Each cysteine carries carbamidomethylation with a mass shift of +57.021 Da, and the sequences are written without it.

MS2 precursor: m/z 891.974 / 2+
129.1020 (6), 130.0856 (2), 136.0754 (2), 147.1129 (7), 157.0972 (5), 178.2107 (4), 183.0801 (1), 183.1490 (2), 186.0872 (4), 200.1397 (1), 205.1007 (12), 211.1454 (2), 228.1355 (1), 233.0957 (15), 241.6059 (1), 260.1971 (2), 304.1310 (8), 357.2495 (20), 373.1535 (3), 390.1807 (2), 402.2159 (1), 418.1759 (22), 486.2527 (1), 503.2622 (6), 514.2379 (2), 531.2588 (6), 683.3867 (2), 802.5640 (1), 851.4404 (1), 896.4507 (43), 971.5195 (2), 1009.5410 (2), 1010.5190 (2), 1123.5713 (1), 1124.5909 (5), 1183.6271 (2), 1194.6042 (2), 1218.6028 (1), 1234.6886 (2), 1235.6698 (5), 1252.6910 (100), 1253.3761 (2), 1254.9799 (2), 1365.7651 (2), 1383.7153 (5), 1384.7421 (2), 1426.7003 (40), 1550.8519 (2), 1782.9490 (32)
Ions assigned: 147.1129 = y(1); 260.1971 = y(2); 357.2495 = y(3); 971.5195 = y(8); 1252.6910 = y(11); 1365.7651 = y(12); 683.3867 = y(12)^2+; 1550.8519 = y(14); 233.0957 = b(2); 304.1310 = b(3); 418.1759 = b(4); 531.2588 = b(5); 1426.7003 = b(13); 129.1020 = y(1)-18; 130.0856 = y(1)-17; 1234.6886 = y(11)-18; 1235.6698 = y(11)-17; 514.2379 = b(5)-17; 205.1007 = a(2); 390.1807 = a(4); 503.2622 = a(5); 1782.9490 = parent; 183.1490 = internal-IP-28; 186.0872 = internal-AN; 200.1397 = internal-NI-28; 211.1454 = internal-IP; 228.1355 = internal-NI
Proposed peptide: TMANIPALVRDEDPLK, confident
Modifications: none; Theoretical neutral mass: 1781.9346 Da; Backbone bonds with an ion: 8 of 15; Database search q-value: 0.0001; Measured neutral mass: 1781.933 Da; Order taken from the database: T1-M2, P6-L8, V9-D13

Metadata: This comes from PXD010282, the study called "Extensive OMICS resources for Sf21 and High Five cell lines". Species listed for the study: Spodoptera frugiperda and Trichoplusia ni. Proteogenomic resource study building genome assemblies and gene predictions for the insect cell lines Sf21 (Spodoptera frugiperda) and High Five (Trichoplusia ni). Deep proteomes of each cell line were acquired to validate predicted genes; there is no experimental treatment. Experimental condition: strain: High Five; material: cells; extract: tryptic peptides, high pH reversed-phase prefractionated; method: MaxQuant Andromeda peak list, HCD FTMS. Enzyme: trypsin. Charge deconvolution was applied to those fragments whose charge was readable.